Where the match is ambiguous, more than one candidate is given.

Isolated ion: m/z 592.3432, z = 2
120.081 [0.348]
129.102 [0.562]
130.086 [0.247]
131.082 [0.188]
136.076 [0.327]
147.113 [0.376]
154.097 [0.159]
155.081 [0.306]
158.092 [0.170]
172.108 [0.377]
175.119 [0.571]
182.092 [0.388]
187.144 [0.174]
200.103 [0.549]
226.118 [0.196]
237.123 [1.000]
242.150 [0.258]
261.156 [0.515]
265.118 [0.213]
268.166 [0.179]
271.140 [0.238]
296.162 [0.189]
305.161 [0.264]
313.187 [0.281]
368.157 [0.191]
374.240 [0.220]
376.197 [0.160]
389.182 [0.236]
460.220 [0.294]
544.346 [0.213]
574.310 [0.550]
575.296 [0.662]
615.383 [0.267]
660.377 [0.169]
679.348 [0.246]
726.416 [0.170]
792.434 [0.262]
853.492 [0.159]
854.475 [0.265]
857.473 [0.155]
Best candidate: QAIQQAGLLNK - almost certain, 99%
Modified residues: none
Elemental formula: C51H90N16O16
Calculated monoisotopic mass: 1182.6721 Da
Error: -0.2 ppm
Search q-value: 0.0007
Annotated peaks:
120.081 [0.348] <?>
129.102 [0.562] <y1-H2O>
130.086 [0.247] <y1-NH3>
131.082 [0.188] <?>
136.076 [0.327] <?>
147.113 [0.376] <y1>
154.097 [0.159] <?>
155.081 [0.306] <?>
158.092 [0.170] <?>
172.108 [0.377] <a2>
175.119 [0.571] <?>
182.092 [0.388] <b2-H2O>
187.144 [0.174] <?>
200.103 [0.549] <b2>
226.118 [0.196] <?>
237.123 [1.000] <?>
242.150 [0.258] <AGL internal>
261.156 [0.515] <y2>
265.118 [0.213] <?>
268.166 [0.179] <?>
271.140 [0.238] <?>
296.162 [0.189] <b3-NH3>
305.161 [0.264] <?>
313.187 [0.281] <b3>
368.157 [0.191] <?>
374.240 [0.220] <y3>
376.197 [0.160] <?>
389.182 [0.236] <?>
460.220 [0.294] <?>
544.346 [0.213] <y5>
574.310 [0.550] <?>
575.296 [0.662] <?>
615.383 [0.267] <y6>
660.377 [0.169] <?>
679.348 [0.246] <b7-H2O>
726.416 [0.170] <y7-NH3>
792.434 [0.262] <b8-H2O>
853.492 [0.159] <?>
854.475 [0.265] <y8-NH3>
857.473 [0.155] <?>

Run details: Organisms in this study: Spodoptera frugiperda and Trichoplusia ni. Sample conditions: strain: Sf21; material: cells; extract: tryptic peptides, high pH reversed-phase prefractionated; method: MaxQuant Andromeda peak list, HCD FTMS. The protein sample was treated with trypsin for digestion. Processing: isotope clusters collapsed and converted to charge 1; other peaks left as measured.